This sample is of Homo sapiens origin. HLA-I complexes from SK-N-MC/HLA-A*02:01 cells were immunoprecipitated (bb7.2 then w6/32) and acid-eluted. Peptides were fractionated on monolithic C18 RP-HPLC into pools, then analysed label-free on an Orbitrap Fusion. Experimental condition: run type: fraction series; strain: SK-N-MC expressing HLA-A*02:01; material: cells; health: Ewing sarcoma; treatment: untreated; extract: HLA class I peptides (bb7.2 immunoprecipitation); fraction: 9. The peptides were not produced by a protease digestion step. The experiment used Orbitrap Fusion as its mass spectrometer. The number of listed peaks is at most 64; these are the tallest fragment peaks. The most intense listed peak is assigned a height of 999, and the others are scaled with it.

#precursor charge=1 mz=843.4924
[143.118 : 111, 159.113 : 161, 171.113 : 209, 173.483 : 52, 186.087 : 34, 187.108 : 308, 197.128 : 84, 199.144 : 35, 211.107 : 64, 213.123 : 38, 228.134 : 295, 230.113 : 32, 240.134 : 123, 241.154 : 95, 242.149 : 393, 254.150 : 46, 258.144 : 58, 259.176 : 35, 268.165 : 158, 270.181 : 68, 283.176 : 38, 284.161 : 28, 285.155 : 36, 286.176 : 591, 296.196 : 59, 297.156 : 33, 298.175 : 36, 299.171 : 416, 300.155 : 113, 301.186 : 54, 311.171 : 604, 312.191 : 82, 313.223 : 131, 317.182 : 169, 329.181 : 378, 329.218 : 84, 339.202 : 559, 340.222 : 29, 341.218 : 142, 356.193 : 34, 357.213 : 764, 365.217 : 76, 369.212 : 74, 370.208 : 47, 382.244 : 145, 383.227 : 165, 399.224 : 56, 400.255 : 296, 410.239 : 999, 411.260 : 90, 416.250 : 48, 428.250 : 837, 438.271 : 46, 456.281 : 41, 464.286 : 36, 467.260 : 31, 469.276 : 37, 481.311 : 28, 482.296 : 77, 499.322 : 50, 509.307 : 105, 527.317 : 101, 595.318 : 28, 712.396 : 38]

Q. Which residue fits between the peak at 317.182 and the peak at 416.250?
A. The step is 99.068; valine (V) has residue mass 99.068 and matches it.

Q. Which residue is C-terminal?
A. Leucine or isoleucine (L/I).

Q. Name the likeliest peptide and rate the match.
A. SVVAAVQGL, 99%

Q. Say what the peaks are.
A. 159.113 a2, 171.113 y2-H2O, 186.087 internal QG, 187.108 b2, 199.144 internal VV, 228.134 internal VQ, 242.149 internal VAA, 270.181 internal VVA, 285.155 internal VQG, 286.176 b3, 299.171 y3-H2O, 317.182 y3, 329.218 a4, 339.202 b4-H2O, 341.218 internal VVAA, 356.193 internal AVQG, 357.213 b4, 370.208 internal AAVQ, 399.224 y4-NH3, 400.255 a5, 410.239 b5-H2O, 416.250 y4, 428.250 b5, 499.322 a6, 509.307 b6-H2O, 527.317 b6, 712.396 b8

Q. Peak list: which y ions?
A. y3 and y4.